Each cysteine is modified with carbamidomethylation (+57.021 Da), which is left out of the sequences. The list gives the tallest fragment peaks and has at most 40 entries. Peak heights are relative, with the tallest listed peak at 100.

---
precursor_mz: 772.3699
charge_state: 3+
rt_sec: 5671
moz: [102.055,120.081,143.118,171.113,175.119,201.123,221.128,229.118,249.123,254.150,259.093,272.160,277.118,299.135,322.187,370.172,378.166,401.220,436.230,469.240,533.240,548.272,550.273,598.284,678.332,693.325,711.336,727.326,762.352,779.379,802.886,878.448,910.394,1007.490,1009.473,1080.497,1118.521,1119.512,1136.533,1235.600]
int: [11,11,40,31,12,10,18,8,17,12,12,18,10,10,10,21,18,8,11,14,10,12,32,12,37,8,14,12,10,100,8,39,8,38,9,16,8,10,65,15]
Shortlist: {"AVTFEYPSNAVEEVTQNNFR": "99%"}
Modified residues: none
Theoretical neutral mass: 2314.0866 Da
Mass error: +0.6 ppm
Source protein: Inter-alpha-trypsin inhibitor heavy chain H4 (ITIH4, Q14624)
Protein positions: 464-483
Species: Homo sapiens
Neutral mass: 2314.088 Da
Order not fixed by the main ion series: A1-V2, F4-E5, P7-A10
Peak labels: 175.119 -> y1, 322.187 -> y2, 436.230 -> y3, 550.273 -> y4, 678.332 -> y5, 779.379 -> y6, 878.448 -> y7, 1007.490 -> y8, 1136.533 -> y9, 1235.600 -> y10, 802.886 -> y14^2, 171.113 -> b2, 272.160 -> b3, 548.272 -> b5, 711.336 -> b6, 1080.497 -> b10, 762.352 -> y6-17, 1118.521 -> y9-18, 1119.512 -> y9-17, 254.150 -> b3-18, 401.220 -> b4-18, 693.325 -> b6-18, 143.118 -> a2, 201.123 -> internal VT, 221.128 -> internal TF-28, 229.118 -> internal VE, 249.123 -> internal TF, 259.093 -> internal EE, 277.118 -> internal FE, 299.135 -> internal PSN, 370.172 -> internal PSNA, 378.166 -> internal TFE, 469.240 -> internal PSNAV, 598.284 -> internal PSNAVE, 102.055 -> immonium E, 120.081 -> immonium F

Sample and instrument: The sample originates from Homo sapiens. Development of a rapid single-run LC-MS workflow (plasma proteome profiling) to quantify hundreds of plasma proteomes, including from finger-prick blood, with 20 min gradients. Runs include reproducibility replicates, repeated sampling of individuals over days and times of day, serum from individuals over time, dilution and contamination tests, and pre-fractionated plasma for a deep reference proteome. Sample conditions: extract: depleted plasma, basic reversed-phase peptide fraction; fraction: 1. MS2 fragmentation method: HCD.